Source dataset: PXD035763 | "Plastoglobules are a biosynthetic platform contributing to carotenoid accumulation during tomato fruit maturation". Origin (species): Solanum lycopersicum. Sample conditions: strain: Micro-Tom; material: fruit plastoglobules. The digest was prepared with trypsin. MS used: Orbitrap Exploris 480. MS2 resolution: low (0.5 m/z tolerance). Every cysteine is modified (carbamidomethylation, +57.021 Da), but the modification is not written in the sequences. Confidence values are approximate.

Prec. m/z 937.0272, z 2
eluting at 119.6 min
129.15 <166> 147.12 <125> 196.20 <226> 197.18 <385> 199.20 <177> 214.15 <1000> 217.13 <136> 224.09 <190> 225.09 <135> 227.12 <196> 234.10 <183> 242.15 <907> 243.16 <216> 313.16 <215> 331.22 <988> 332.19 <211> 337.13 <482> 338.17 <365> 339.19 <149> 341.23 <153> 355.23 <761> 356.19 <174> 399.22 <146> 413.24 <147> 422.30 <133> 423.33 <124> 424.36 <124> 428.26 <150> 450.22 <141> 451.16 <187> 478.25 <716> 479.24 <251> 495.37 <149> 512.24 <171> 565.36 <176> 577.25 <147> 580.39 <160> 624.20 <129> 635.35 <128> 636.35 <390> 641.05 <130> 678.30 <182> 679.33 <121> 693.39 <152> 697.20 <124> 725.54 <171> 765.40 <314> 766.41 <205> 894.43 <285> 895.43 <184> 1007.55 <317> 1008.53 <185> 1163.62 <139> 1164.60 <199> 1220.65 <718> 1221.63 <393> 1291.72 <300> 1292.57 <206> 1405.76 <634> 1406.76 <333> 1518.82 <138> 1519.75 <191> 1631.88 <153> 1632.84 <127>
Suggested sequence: QILINAGGVLESTVFPSK 99%
Elemental formula: C85H141N21O26
Calculated monoisotopic mass: 1872.0357 Da
Precursor error: +2.2 ppm
Matched intensity: 73%
Cleavages seen: 15 of 17
Neutral mass: 1872.040 Da
Order not fixed by the main ion series: Q1-I2, G8-V9
Peak identities: 214.15 is a2, 331.22 is y3, 242.15 is b2, 355.23 is b3, 1220.65 is y12, 478.25 is y4, 1405.76 is y14, 337.13 is b3-18, 1221.63 is y12 isotope, 636.35 is b6-17, 1406.76 is y14 isotope, 1007.55 is y9, 765.40 is y7, 1291.72 is y13, 894.43 is y8, 479.24 is y4 isotope, 313.16 is y3-18, 1292.57 is y13 isotope, 224.09 is b2-18, 451.16 is b4-17, 1008.53 is y9 isotope, 895.43 is y8 isotope, 234.10 is y2, 678.30 is y6, 565.36 is b5-17, 356.19 is b3 isotope, 129.15 is y1-18, 1631.88 is y16, 693.39 is b7-17, 495.37 is y9-18^2, 577.25 is y5, 450.22 is b4-18, 1163.62 is y11, 1518.82 is y15, 217.13 is y2-17, 635.35 is b6-18, 1632.84 is y16 isotope, 147.12 is y1